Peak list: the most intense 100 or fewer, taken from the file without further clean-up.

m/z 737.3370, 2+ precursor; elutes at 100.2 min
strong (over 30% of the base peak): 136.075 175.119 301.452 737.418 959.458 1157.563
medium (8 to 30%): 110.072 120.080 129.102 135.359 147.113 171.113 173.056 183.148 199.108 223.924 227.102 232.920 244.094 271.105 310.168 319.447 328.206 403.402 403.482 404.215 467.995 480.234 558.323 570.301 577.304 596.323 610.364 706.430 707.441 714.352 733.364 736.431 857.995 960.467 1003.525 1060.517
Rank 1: GDGSPTPEYTFFR
How sure: confident
Lower-ranked matches: nothing close
PTMs: none | Chemical formula: C67H92N16O22 | Calculated mass: 1472.6572 Da | Precursor error: +1.5 ppm
Explained peaks: 959.458 (y7), 136.075 (immonium Y), 1157.563 (y9), 175.119 (y1), 480.234 (y7^2), 733.364 (y5), 171.113 (int PT-CO), 960.467 (y7 iso1), 120.080 (immonium F), 173.056 (b2), 1060.517 (y8), 199.108 (int PT), 570.301 (y4), 227.102 (int PE)

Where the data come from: The sample is from Sus scrofa domesticus. The protease here was trypsin. Instrument: Q Exactive HF, HCD.